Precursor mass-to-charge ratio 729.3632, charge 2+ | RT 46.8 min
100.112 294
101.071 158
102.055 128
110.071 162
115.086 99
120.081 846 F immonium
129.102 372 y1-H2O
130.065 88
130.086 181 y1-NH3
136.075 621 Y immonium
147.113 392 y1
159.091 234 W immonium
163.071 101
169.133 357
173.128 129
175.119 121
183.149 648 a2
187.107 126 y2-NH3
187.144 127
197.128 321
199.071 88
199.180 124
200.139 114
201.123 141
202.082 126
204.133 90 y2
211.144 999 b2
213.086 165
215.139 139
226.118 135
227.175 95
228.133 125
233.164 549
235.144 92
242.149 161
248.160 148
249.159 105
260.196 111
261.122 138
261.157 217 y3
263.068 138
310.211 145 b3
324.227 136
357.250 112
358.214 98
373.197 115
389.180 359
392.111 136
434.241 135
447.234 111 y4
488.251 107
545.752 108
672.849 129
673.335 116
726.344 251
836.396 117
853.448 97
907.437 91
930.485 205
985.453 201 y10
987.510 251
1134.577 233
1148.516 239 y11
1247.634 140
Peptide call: LPVYGGYGGFWGGK
Conf.: high, 99%
Also possible: n/a
Molecular formula: C72H96N16O17
Monoisotopic mass: 1456.7139 Da
Precursor error: -1.4 ppm
Share of listed intensity explained: 41%
Residues whose order the peaks leave open: L1-P2, G5-F10

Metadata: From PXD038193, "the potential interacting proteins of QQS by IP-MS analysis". This one is from Arabidopsis thaliana. Sample details: material: anthers; time: flower stage 12-15; genotype: wild type; extract: anti-FLAG immunoprecipitation. The sample was digested using trypsin. Precursors were fragmented using HCD; instrument: LTQ.